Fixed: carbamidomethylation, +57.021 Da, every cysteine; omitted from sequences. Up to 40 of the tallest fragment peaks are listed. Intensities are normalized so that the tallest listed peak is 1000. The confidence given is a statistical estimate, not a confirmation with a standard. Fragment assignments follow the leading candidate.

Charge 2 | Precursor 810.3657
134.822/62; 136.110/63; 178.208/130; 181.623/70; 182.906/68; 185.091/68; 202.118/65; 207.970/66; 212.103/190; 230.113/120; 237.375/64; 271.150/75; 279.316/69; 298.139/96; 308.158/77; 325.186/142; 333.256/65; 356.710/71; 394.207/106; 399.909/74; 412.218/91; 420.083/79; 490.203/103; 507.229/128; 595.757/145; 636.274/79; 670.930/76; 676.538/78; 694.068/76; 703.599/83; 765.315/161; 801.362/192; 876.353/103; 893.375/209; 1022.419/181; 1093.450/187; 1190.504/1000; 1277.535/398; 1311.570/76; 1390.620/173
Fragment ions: 1190.504: y9 | 1277.535: y10 | 893.375: y6 | 801.362: p-H2O++ | 212.103: b2-H2O | 1093.450: y8 | 1022.419: y7 | 1390.620: y11 | 765.315: y5 | 595.757: y9++ | 325.186: b3-H2O | 507.229: y3 | 230.113: b2 | 876.353: y6-NH3 | 490.203: y3-NH3 | 298.139: int(PAE) | 412.218: b4-H2O | 636.274: y4 | 271.150: y2-H2O | 185.091: int(SP) | 202.118: a2
Top candidate: QTLSPAEQEEW(+31.99)NR
Confidence in the match: 0.85
Mods: dioxidation on W11
Calculated mass: 1618.7223 Da
Precursor mass error: -3.4 ppm
Matched intensity: 73%
Backbone bonds with an ion: 9 of 12
Protein: Proline dehydrogenase (Fjoh_2814, A5FG39)
Location: 146-158
Precursor neutral mass: 1618.717 Da
Residues the ladder does not order: Q1-T2, W11-R13

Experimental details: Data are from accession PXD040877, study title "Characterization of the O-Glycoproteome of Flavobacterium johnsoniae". Taxon: Flavobacterium johnsoniae UW101. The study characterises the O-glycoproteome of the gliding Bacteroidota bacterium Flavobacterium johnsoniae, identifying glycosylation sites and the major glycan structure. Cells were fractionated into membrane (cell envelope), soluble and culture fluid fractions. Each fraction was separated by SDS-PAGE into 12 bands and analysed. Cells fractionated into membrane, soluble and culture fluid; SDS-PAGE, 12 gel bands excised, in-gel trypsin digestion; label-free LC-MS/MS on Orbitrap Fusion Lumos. Experimental condition: strain: UW101; extract: SDS-PAGE gel bands, trypsin digest. The proteins underwent trypsin digestion. What were the spectra measured on? Orbitrap Fusion Lumos.